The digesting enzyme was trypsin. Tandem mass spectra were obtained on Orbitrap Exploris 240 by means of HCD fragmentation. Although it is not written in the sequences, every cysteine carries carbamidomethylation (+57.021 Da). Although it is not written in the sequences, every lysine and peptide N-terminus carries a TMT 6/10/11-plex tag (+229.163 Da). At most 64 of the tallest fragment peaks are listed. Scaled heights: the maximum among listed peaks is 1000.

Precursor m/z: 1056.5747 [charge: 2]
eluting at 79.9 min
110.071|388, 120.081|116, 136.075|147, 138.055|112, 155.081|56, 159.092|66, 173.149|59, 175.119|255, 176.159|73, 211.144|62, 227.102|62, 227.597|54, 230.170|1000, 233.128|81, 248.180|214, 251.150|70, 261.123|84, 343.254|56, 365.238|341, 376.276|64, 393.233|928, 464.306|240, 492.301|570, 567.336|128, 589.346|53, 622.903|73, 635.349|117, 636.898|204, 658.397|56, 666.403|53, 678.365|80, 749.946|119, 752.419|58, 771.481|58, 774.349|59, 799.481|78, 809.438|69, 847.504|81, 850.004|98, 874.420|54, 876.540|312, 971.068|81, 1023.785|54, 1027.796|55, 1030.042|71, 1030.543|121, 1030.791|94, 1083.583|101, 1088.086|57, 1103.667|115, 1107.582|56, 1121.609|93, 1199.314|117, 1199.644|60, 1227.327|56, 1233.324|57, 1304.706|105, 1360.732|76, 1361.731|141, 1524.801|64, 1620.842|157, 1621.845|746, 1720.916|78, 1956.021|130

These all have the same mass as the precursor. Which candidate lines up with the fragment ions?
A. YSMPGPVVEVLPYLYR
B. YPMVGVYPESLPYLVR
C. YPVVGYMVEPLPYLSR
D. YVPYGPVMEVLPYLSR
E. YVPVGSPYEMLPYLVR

YVPYGPVMEVLPYLSR, labeled D. Matched ions (b and y): 2 for A, 3 for B, 4 for C, 11 for D and 5 for E.

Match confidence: confident
Fragment matches: 175.12 y1 | 635.35 y5 | 847.50 y7 | 1107.58 y9 | 1360.73 y12 | 1620.84 y14 | 393.23 b1 | 492.30 b2 | 589.35 b3 | 752.42 b4 | 809.44 b5 | 365.24 a1 | 464.31 a2 | 136.08 immonium Y | 230.17 tag ion